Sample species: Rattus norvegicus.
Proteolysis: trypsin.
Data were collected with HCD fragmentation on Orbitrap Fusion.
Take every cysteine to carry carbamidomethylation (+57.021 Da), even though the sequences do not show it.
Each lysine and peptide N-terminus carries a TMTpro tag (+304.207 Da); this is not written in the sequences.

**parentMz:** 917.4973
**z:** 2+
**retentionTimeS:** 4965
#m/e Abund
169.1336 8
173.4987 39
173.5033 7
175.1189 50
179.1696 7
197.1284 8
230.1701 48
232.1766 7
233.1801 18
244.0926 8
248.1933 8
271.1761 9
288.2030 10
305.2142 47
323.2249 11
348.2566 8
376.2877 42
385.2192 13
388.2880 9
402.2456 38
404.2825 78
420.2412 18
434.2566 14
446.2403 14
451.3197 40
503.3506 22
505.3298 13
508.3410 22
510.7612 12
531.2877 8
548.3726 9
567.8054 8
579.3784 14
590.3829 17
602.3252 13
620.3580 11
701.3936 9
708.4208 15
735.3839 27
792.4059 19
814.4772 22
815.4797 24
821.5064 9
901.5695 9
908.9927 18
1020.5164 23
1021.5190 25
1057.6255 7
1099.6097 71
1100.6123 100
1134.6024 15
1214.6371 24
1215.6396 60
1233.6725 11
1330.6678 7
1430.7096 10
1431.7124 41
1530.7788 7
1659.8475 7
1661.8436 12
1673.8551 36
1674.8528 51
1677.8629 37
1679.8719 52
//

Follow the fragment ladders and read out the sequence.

Precursor: m/z 917.4973; charge: 2+; neutral mass: 1832.980 Da.

y series, C-terminal end first, starting from the mass of water plus a proton (19.018):
y1 175.1189: +156.1011 = R
y2 288.2030: +113.0841 = L/I
y3 402.2456: +114.0426 = N
y4 531.2877: +129.0421 = E
y5 602.3252: +71.0375 = A
y6 701.3936: +99.0684 = V
y7 814.4772: +113.0836 = L/I
y? 1099.6097: +285.1325 = possibly E + R, or V + W
y? 1214.6371: +115.0274 = D
y? 1430.7096: +216.0725 = possibly D + T, or E + S
Step from the last y ion to MH+: 403.28 = V with the terminal +304.21

From the N-terminus, the b series, with one proton (1.007) as its origin:
b1 404.2825: +403.2752 = V with the terminal +304.21
b2 505.3298: +101.0473 = T
b3 620.3580: +115.0282 = D
b4 735.3839: +115.0259 = D
b5 792.4059: +57.0220 = G
b7 1020.5164: +228.1105 = possibly D + L/I, or E + V, or M + P

These steps get as far as VTDDG[228.1105 Da]LVAENLR, leaving the gaps open. L stands for leucine or isoleucine, which have the same mass.

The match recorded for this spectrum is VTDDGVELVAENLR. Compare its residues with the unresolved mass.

228.1105 = VE (calculated 228.111)
Whole peptide: calculated 1832.980 Da, measured 1832.980.

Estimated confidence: 0.99
Labelled peaks: 175.1189 -> y1, 288.2030 -> y2, 402.2456 -> y3, 531.2877 -> y4, 602.3252 -> y5, 701.3936 -> y6, 814.4772 -> y7, 1099.6097 -> y10, 1214.6371 -> y11, 1430.7096 -> y13, 404.2825 -> b1, 505.3298 -> b2, 620.3580 -> b3, 735.3839 -> b4, 792.4059 -> b5, 1020.5164 -> b7, 271.1761 -> y2-NH3, 385.2192 -> y3-NH3, 376.2877 -> a1, 305.2142 -> intact tag, 1021.5190 -> b7 isotope